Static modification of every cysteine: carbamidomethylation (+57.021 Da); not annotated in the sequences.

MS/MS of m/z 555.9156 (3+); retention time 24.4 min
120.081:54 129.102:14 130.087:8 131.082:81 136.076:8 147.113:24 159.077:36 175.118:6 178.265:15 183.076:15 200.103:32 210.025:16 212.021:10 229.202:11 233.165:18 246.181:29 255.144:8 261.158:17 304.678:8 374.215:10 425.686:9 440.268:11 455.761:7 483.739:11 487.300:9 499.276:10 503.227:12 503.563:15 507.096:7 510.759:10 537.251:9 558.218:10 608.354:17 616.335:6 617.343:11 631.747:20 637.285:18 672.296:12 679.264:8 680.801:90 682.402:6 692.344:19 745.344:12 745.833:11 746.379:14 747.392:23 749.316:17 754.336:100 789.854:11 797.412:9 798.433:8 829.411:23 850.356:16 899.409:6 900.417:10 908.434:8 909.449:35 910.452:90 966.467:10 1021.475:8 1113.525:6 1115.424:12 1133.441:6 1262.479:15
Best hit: SAFSCFHHSTEEVK
Reliability: 0.99
Mods: only the fixed ones; Elemental formula: C72H104N20O24S; Error: -0.2 ppm; Intensity explained: 48%; From protein: Expressed sequence AU015836 (AU015836, B1ASY6); Residues: 70-83; Protein's organism: Mus musculus
Explained peaks: 120.081 -> F immonium, 129.102 -> y1-H2O, 130.087 -> y1-NH3, 131.082 -> a2, 147.113 -> y1, 159.077 -> b2, 246.181 -> y2, 483.739 -> y8++, 503.227 -> y12+++, 503.563 -> y12+++ isotope, 637.285 -> y10++, 672.296 -> y11-NH3++, 680.801 -> y11++, 692.344 -> y6, 754.336 -> y12++, 789.854 -> y13++, 829.411 -> y7, 966.467 -> y8, 1113.525 -> y9

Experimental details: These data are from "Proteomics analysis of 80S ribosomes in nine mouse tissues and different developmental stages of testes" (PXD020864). Origin (species): Mus musculus. Experimental condition: material: testis; time: adult; extract: 80S ribosome (monosome) proteins. Protease used: trypsin. Mass spectrometer: Orbitrap Fusion Lumos. Fragmentation method: HCD.